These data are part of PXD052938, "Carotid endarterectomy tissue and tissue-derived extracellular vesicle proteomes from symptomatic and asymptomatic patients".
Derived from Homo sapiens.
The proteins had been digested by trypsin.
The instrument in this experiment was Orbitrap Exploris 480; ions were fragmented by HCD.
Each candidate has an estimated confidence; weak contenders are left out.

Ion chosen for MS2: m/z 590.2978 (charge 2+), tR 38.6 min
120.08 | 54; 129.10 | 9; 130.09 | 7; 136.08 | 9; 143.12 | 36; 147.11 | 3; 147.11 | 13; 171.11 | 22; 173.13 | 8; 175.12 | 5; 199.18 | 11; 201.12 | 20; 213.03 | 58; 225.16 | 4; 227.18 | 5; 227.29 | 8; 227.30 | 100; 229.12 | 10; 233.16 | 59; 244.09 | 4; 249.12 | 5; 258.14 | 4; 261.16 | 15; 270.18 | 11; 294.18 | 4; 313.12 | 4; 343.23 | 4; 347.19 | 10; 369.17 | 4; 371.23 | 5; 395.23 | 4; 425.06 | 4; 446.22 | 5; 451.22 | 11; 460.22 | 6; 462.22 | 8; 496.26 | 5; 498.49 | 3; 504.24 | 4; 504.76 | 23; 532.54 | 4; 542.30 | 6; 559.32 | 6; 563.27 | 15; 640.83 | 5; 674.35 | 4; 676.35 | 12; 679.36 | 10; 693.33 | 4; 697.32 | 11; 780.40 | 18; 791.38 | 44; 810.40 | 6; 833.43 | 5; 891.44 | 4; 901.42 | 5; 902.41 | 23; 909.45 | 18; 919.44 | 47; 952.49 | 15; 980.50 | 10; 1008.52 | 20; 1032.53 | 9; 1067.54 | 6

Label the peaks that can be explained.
{"147.11": "y1", "347.19": "y3", "462.22": "y4", "563.27": "y5", "676.35": "y6", "791.38": "y7", "919.44": "y8", "460.22": "y8^2+", "1032.53": "y9", "261.16": "b2", "504.24": "b4", "129.10": "y1-H2O", "130.09": "y1-NH3", "258.14": "y2-H2O", "901.42": "y8-H2O", "902.41": "y8-NH3", "451.22": "y8-H2O^2+", "233.16": "a2", "120.08": "F immonium"}

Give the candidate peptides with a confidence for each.
FLQDITDAEK
How sure: very strong, 99%

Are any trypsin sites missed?
Count: 0.

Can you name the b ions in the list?
b2 and b4.

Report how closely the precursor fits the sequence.
The mass error is -0.7 ppm, as the calculated m/z is 590.2982.